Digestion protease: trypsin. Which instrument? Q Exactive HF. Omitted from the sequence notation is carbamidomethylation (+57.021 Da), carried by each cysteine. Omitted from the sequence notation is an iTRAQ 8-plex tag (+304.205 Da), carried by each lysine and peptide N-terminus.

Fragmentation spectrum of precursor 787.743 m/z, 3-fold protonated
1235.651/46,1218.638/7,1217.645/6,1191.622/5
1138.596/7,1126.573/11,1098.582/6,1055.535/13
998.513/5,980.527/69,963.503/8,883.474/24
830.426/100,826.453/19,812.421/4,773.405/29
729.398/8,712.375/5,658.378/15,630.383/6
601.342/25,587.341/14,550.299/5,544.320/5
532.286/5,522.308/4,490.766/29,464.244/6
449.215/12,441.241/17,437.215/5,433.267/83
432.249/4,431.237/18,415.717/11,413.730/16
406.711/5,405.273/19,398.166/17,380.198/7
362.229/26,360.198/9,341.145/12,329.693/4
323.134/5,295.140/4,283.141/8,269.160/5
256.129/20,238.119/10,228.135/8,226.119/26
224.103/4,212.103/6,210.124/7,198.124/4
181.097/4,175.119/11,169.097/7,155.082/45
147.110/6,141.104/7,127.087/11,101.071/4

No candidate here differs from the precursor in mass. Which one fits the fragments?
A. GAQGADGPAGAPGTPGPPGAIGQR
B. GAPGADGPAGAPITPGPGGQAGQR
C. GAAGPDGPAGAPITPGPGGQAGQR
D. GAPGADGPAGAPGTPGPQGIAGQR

Candidate D. How many b and y ions match? 6 for A, 14 for B, 13 for C and 22 for D.

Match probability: 99%
Fragment ions:
175.119	y1 +R
360.198	y3 +GQ
431.237	y4 +A
544.320	y5 +I
601.342	y6 +G
729.398	y7 +Q
826.453	y8 +P
413.730	y8²⁺
883.474	y9 +G
980.527	y10 +P
490.766	y10²⁺
1138.596	y12 +GT
1235.651	y13 +P
362.229	b1 +G
433.267	b2 +A
587.341	b4 +PG
658.378	b5 +A
773.405	b6 +D
830.426	b7 +G
998.513	b9 +PA
1055.535	b10 +G
1126.573	b11 +A
712.375	y7-NH3
963.503	y10-NH3
532.286	y11-H2O²⁺
1217.645	y13-H2O
1218.638	y13-NH3
812.421	b7-H2O
405.273	a2
630.383	a5
1098.582	a11
127.087	int. PG-CO
155.082	int. PG
169.097	int. AP
198.124	int. PQ-CO
226.119	int. PQ
238.119	int. PGT-H2O
256.129	int. PGT
283.141	int. GPQ
341.145	int. PGAD
398.166	int. PGADG
437.215	int. PGPQG
550.299	int. PGPQGI
101.071	immonium Q